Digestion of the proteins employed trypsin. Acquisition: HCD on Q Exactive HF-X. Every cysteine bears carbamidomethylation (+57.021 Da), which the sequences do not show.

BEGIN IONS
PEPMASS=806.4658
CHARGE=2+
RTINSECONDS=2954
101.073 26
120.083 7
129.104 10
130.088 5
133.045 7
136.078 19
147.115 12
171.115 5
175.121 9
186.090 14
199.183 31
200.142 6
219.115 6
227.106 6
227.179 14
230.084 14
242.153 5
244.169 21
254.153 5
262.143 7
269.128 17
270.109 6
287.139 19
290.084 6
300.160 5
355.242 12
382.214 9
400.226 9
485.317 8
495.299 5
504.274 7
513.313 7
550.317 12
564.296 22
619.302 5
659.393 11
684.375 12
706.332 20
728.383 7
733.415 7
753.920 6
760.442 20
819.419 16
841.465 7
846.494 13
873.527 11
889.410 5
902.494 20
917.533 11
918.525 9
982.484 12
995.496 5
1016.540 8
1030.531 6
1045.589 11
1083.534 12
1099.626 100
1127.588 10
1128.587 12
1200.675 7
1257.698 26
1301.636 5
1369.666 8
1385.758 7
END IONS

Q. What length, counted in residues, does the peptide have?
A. Its length is 15 residues.

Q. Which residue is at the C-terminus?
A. Arginine, written R.

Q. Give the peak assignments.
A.
y1 175.121
y6 659.393
y7 760.442
y8 873.527
y10 1099.626
y10^2 550.317
y11 1200.675
y12 1257.698
y13 1385.758
b2 227.179
b3 355.242
b5 513.313
y13-18^2 684.375
b5-18 495.299
a2 199.183
a5 485.317
internal-QGT-18 269.128
internal-QGT 287.139
internal-IQGT 400.226
imm(Q) 101.073

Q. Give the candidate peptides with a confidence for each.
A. LIQGTPEITGTLNVR
How sure: 99%
Other possibilities: none close

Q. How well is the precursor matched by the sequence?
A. Theory gives m/z 806.4569; the error is then +11.1 ppm.

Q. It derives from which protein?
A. FtsX-like permease family protein (RAK27_01070, A0AAW9K4I5, Carnobacterium maltaromaticum), residues 798 to 812.

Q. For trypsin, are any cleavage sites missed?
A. None.